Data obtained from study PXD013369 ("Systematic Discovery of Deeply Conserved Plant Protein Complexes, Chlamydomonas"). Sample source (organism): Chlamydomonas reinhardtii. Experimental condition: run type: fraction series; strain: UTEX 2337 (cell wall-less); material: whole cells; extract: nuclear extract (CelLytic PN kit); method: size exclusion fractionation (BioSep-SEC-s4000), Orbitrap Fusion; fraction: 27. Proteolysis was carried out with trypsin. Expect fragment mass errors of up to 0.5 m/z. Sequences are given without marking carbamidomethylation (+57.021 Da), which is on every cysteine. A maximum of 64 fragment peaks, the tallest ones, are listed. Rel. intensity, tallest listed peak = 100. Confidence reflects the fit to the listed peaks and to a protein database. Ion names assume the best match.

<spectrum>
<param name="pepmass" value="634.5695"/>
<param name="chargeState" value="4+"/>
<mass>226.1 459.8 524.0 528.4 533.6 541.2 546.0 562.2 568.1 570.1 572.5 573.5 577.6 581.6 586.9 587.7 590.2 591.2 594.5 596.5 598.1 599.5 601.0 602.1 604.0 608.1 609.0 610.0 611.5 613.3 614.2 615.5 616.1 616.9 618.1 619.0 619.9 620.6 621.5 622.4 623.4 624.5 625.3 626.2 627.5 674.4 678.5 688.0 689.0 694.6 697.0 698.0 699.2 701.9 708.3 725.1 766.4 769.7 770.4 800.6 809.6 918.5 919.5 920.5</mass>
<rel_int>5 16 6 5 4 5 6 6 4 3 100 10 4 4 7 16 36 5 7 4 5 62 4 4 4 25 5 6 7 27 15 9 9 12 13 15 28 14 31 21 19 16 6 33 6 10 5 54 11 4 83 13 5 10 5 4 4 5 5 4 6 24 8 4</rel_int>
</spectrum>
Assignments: 459.8 [y10(2+)] | 572.5 [y12(2+)] | 613.3 [b5] | 618.1 [y19(3+)] | 621.5 [y7] | 674.4 [y21(3+)] | 688.0 [b13-H2O(2+)] | 694.6 [y14(2+)] | 697.0 [b13(2+)] | 809.6 [b15(2+)] | 918.5 [y10] | 919.5 [y10 isotope]
Top hit: EEEKPAPAPAKEDPKPAEAAASSSK (probable, 90%)
PTMs: none | Formula: C108H175N29O41 | Calculated monoisotopic mass: 2534.2500 Da | Precursor mass error: -0.4 ppm | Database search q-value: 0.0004 | Source protein: Uncharacterized protein (CHLRE_11g478800v5, A0A2K3D8I4) | Organism: Chlamydomonas reinhardtii | Observed mass: 2534.249 Da